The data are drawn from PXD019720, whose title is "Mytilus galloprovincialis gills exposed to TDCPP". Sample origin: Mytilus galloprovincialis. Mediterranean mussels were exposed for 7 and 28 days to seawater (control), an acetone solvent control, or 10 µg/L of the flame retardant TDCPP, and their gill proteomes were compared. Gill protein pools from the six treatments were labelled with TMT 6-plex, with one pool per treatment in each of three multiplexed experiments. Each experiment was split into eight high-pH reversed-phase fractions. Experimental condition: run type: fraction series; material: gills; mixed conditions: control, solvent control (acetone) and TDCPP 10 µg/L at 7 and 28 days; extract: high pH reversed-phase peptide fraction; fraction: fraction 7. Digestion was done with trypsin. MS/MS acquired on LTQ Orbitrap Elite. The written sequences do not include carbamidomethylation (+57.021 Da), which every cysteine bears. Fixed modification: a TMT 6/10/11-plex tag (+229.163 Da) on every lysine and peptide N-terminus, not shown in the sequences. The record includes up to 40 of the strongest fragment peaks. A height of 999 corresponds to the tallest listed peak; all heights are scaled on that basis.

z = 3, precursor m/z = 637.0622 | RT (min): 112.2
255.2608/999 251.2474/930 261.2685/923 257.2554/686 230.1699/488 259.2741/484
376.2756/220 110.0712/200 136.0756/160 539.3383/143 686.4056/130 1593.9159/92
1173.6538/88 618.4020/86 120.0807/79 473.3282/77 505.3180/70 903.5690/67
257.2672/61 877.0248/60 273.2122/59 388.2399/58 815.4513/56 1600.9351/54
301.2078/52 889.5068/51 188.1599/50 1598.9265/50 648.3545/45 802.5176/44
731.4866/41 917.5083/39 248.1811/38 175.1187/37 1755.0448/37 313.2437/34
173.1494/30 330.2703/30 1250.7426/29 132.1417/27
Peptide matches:
#1 AANKYTALIEK: 0.90
Calculated mass: 1908.1653 Da; Precursor error: -0.3 ppm; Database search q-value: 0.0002; Species: Mytilus galloprovincialis
Fragment ions: 136.0756 imm(Y), 230.1699 whole tag, 273.2122 a1, 301.2078 b1, 376.2756 y1, 505.3180 y2, 618.4020 y3, 731.4866 y4, 802.5176 y5, 903.5690 y6